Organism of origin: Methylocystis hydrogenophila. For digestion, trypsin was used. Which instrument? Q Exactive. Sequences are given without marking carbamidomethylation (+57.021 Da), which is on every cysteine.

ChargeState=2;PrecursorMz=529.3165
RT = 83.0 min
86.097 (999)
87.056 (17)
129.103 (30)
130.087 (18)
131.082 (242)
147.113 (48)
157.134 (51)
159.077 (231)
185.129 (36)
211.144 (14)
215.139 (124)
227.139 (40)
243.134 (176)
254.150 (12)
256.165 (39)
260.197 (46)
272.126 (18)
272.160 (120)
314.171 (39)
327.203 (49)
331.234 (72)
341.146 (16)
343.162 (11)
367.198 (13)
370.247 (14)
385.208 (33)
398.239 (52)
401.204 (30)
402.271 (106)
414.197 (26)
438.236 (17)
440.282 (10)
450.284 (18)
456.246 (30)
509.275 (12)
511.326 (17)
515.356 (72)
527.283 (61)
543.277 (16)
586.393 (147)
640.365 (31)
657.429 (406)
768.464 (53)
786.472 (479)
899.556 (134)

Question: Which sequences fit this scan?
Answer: {"SAIEAAIAALK": 0.99}

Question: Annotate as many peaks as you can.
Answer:
86.097: imm L/I
129.103: y1-H2O
130.087: y1-NH3
131.082: a2
147.113: y1
157.134: internal-AI-CO
159.077: b2
185.129: internal-AI
215.139: internal-IE-CO
243.134: internal-IE
254.150: b3-H2O
256.165: internal-AAI
260.197: y2
272.126: internal-EAA
272.160: b3
314.171: internal-AIE
327.203: internal-AAIA
331.234: y3
385.208: internal-AIEA
401.204: b4
402.271: y4
450.284: y9^2
515.356: y5
543.277: b6
586.393: y6
657.429: y7
768.464: y8-H2O
786.472: y8
899.556: y9